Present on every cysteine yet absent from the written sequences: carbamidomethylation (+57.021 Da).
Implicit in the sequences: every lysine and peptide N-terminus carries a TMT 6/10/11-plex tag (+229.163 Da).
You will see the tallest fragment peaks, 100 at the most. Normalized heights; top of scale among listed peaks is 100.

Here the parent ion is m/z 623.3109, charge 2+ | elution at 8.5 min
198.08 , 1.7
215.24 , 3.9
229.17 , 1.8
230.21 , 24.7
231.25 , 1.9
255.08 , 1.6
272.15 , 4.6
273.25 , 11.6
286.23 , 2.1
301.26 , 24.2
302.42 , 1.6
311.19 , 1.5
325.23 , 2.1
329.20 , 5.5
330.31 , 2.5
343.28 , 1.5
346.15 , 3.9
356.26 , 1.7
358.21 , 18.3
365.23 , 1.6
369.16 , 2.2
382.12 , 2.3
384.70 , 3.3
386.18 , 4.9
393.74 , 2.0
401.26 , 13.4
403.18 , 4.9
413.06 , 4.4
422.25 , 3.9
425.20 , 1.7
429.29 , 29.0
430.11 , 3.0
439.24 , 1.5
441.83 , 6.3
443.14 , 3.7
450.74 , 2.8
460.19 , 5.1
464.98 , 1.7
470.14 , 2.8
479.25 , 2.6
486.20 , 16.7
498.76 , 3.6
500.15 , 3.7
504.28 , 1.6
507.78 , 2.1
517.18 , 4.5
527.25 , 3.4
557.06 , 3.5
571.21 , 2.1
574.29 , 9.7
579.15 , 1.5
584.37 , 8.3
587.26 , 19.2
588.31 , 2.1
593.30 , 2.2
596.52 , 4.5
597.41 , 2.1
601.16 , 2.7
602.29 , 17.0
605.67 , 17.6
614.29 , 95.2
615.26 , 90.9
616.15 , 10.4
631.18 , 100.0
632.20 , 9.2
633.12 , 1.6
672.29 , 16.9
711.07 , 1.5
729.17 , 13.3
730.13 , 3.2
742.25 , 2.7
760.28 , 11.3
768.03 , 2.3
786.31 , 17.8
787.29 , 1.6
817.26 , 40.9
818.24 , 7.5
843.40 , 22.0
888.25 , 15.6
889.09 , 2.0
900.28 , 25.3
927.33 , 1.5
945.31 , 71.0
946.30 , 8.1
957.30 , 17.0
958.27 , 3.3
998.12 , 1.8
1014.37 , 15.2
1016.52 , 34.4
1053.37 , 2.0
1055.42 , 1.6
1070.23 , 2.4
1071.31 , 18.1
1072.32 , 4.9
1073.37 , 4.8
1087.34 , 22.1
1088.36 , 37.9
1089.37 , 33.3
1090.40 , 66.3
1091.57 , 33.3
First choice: AGAGEGGGGGGGGR
Match probability: 0.99
Mods: only the fixed ones
Chemical formula: C45[13C]4H81N18[15N]O19
Calculated mass: 1244.6061 Da
Cleavages seen: 13 of 13
Protein: Inactive phospholipase C-like protein 2 (Plcl2, Q8K394)
Protein's organism: Mus musculus
Residues whose order the peaks leave open: none
Annotated peaks: 272.15 is y3-NH3, 273.25 is a1, 301.26 is b1, 346.15 is y4, 358.21 is b2, 386.18 is y5-NH3, 401.26 is a3, 403.18 is y5, 429.29 is b3, 430.11 is b3 iso1, 443.14 is y6-NH3, 460.19 is y6, 486.20 is b4, 500.15 is y7-NH3, 517.18 is y7, 574.29 is y8, 587.26 is a5, 614.29 is precursor-H2O²⁺, 631.18 is y9, 632.20 is y9 iso1, 672.29 is b6, 729.17 is b7, 730.13 is b7 iso1, 742.25 is y10-H2O, 760.28 is y10, 786.31 is b8, 787.29 is b8 iso1, 817.26 is y11, 818.24 is y11 iso1, 843.40 is b9, 888.25 is y12, 889.09 is y12 iso1, 900.28 is b10, 945.31 is y13, 946.30 is y13 iso1, 957.30 is b11, 958.27 is b11 iso1, 1014.37 is b12, 1071.31 is b13, 1072.32 is b13 iso1

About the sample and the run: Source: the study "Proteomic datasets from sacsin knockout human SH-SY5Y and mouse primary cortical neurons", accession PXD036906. Material from Mus musculus was analysed. Proteins were digested with trypsin. The technique used to fragment the peptides was CID. Low-resolution MS/MS; allow 0.5 m/z on fragment masses.